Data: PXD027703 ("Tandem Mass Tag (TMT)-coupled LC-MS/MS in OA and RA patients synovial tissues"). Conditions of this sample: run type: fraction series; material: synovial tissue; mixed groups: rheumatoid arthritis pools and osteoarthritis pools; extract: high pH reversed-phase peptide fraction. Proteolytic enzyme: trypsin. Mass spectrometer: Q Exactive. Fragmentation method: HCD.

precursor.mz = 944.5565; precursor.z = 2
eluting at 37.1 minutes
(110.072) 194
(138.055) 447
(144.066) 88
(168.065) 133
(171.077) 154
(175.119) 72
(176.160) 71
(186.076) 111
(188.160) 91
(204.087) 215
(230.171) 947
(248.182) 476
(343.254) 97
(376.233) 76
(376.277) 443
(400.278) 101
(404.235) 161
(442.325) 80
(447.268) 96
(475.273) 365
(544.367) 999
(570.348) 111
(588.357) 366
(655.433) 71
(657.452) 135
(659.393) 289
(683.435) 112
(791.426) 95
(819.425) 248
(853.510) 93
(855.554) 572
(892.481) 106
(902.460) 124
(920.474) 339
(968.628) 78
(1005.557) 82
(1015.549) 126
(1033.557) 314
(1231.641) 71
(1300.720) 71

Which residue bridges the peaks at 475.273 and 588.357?
The gap comes to 113.084. The residue that fits is leucine or isoleucine (L/I), residue mass 113.084.

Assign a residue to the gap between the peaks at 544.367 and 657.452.
Peak-to-peak difference 113.085; matches leucine or isoleucine (L/I), residue mass 113.084.

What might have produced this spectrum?
(tmt)-SSALAC(cam)TLPTLPAK(tmt)
Certainty: 99%

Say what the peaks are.
544.37 (y3) | 230.17 (tag ion) | 855.55 (y6) | 376.28 (y1) | 588.36 (b4) | 475.27 (b3) | 920.47 (b7) | 1033.56 (b8) | 659.39 (b5) | 819.43 (b6) | 404.24 (b2) | 657.45 (y4) | 1015.55 (b8-H2O) | 902.46 (b7-H2O) | 570.35 (b4-H2O) | 892.48 (a7) | 791.43 (a6) | 1005.56 (a8) | 968.63 (y7)

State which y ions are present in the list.
y1, y3, y4, y6 and y7.

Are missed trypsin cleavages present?
Missed sites: 0.